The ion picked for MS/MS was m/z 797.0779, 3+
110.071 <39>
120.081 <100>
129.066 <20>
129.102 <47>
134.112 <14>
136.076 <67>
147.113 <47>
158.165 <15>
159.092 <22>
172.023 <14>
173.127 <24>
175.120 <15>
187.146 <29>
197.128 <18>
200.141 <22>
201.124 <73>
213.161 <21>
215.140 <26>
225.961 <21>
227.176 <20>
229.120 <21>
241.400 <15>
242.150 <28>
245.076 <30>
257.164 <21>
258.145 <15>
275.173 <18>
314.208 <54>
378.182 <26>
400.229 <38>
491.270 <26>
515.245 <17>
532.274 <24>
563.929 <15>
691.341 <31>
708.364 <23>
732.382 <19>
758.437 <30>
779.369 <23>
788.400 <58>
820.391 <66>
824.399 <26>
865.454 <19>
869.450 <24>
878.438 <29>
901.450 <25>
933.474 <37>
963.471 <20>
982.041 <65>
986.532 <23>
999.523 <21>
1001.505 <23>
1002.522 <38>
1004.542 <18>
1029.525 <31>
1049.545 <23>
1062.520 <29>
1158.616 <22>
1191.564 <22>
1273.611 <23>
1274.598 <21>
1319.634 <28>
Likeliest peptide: ITTLDVVSIQQEEIEAEIC(cam)AK, probability 0.99
Chemical formula: C102H173N25O38S; Calculated mass: 2388.2094 Da; Intensity explained: 30%; Cleavages seen: 11 of 20; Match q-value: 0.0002; Measured neutral mass: 2388.212 Da
Peak labels: 129.102 y(1)-18, 147.113 y(1), 187.146 a(2), 197.128 b(2)-18, 200.141 y(2)-18, 201.124 y(2)-17, 215.140 b(2), 378.182 y(3), 491.270 y(4), 691.341 y(6), 820.391 y(7), 824.399 y(14)^2+, 933.474 y(8), 1062.520 y(9), 1191.564 y(10), 1319.634 y(11)

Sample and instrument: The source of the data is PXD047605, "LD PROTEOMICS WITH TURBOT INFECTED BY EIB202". Derived from Scophthalmus maximus. The proteins underwent trypsin digestion. Instrument and fragmentation method: Q Exactive HF, HCD.